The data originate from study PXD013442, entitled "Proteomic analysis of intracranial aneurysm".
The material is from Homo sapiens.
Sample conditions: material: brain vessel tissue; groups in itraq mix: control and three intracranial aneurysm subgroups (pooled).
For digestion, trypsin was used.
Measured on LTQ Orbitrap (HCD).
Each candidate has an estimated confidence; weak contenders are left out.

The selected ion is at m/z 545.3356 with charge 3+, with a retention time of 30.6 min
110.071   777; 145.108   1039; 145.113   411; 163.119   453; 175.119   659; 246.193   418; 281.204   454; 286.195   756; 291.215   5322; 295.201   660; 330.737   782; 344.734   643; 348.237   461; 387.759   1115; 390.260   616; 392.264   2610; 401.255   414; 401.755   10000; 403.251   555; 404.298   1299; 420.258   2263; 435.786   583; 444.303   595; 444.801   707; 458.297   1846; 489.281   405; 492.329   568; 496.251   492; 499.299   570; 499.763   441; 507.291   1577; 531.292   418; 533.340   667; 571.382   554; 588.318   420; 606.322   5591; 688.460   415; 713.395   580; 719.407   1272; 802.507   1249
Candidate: [iTRAQ4plex]-K[iTRAQ4plex]ATVNLLGEEK[iTRAQ4plex]
Match probability: 0.99
Precursor error: +4.5 ppm | Matched intensity: 64% | Backbone bonds with an ion: 7 of 10 | Protein match: Receptor expression-enhancing protein 5 (REEP5, Q00765) | Location: 176-186 | Measured neutral mass: 1632.985 Da | Order not fixed by the main ion series: K1-T3, G8-E9
Explained peaks: 145.108 = whole tag | 286.195 = b3-18^2+ | 291.215 = y1 | 295.201 = b3^2+ | 344.734 = b4^2+ | 401.755 = b5^2+ | 420.258 = y2 | 458.297 = b6^2+ | 531.292 = y3-18 | 571.382 = b3-18 | 588.318 = y4-18 | 606.322 = y4 | 688.460 = b4 | 719.407 = y5 | 802.507 = b5